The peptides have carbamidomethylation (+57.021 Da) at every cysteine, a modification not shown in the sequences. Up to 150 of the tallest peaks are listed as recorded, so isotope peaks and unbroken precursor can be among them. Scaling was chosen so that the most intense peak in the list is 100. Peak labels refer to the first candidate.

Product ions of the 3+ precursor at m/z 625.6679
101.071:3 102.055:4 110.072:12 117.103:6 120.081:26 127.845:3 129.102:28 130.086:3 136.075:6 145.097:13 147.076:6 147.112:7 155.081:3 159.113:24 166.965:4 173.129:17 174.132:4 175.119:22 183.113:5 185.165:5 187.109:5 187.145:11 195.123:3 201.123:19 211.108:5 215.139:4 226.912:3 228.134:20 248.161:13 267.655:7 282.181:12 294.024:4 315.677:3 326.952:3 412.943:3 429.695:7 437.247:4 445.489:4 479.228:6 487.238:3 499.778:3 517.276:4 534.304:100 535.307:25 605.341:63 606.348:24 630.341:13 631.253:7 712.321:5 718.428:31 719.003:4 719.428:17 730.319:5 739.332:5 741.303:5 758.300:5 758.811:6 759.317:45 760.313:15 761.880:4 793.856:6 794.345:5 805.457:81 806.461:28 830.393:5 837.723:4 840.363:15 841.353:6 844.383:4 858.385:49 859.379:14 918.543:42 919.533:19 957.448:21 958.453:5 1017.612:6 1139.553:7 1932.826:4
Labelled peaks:
mz,ion
175.119,y1 +R
437.247,y3 +YV
534.304,y4 +P
267.655,y4++
605.341,y5 +A
718.428,y6 +L
805.457,y7 +S
918.543,y8 +L
1017.612,y9 +V
228.134,b2 +VQ
759.317,b7
858.385,b8 +V
957.448,b9 +V
517.276,y4-NH3
211.108,b2-NH3
741.303,b7-H2O
841.353,b8-NH3
1139.553,b11-H2O
830.393,a8
173.129,internal-LS-CO
183.113,internal-LS-H2O
201.123,internal-LS
282.181,internal-LAP
101.071,imm Q
102.055,imm E
136.075,imm Y
174.132,internal-LS-CO M+1
535.307,y4 M+1
606.348,y5 M+1
719.428,y6 M+1
806.461,y7 M+1
958.453,b9 M+1
Ranking:
1. VQGEETDVVLSLAPYVR: firm, 99%
Molecular formula: C83H135N21O28 | Error: +1.8 ppm | Explained intensity: 66% | Backbone bonds with an ion: 10 of 16 | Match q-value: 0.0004 | From protein: Neural cell adhesion molecule L1-like protein (Chl1, P70232) | Position in protein: 665-681 | Protein's organism: Mus musculus

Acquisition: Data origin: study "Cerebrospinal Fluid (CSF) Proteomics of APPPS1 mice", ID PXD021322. Species: Mus musculus. Experimental condition: material: cerebrospinal fluid; time: adult. The peptides result from digestion with trypsin. Mass spectrometer: Q Exactive. Fragmentation method: HCD.